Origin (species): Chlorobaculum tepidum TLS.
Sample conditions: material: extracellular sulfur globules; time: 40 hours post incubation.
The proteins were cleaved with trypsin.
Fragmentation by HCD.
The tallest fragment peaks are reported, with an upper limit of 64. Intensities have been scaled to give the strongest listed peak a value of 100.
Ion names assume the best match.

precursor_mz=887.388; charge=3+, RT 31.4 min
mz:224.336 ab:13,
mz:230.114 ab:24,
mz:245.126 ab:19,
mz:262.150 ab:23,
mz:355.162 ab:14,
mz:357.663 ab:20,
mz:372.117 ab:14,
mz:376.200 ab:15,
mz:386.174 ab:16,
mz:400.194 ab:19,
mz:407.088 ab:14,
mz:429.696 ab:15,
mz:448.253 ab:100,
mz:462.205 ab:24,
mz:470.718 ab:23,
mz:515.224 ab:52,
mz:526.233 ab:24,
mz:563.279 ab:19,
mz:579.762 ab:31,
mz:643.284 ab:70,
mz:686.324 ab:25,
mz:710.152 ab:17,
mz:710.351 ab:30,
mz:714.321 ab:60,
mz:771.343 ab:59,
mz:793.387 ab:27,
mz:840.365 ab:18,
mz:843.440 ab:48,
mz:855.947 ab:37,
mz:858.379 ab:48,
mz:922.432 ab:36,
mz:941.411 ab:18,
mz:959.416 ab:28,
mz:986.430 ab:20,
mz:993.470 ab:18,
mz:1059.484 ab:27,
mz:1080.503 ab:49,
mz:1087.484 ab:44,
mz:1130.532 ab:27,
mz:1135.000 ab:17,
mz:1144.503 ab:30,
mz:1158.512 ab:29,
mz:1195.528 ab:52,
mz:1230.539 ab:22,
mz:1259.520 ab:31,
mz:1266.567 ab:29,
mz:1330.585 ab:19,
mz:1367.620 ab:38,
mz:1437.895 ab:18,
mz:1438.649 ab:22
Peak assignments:
* 448.25 = y4
* 643.28 = b6
* 714.32 = b7
* 771.34 = b8
* 515.22 = b4
* 1195.53 = y11-CH4SO
* 1080.50 = y10-CH4SO
* 858.38 = b9
* 1087.48 = b11
* 1367.62 = y13-CH4SO
* 922.43 = y8-CH4SO
* 1259.52 = y11
* 579.76 = b12++
* 1144.50 = y10
* 710.35 = y6
* 1266.57 = y12-CH4SO
* 1158.51 = b12
* 959.42 = b10
* 793.39 = y7-CH4SO
* 1059.48 = a11
* 686.32 = a7
* 230.11 = internal-TQ
* 262.15 = y2
* 1438.65 = y14-CH4SO
* 357.66 = b7++
* 986.43 = y8
* 245.13 = y2-NH3
* 563.28 = y5
* 400.19 = b3
* 1330.59 = b14
* 941.41 = b10-H2O
* 840.37 = b9-H2O
* 993.47 = y9-CH4SO
* 386.17 = b8++
* 429.70 = b9++
Hits:
1. RQDDGAAGSTQAATADSAEM[Oxidation]FDSVSR (confident)
Chemical formula: C104H166N34O46S | Explained intensity: 78% | Protein: RNA polymerase sigma-54 factor (rpoN, Q8KD61) | Species: Chlorobaculum tepidum | Measured neutral mass: 2659.142 Da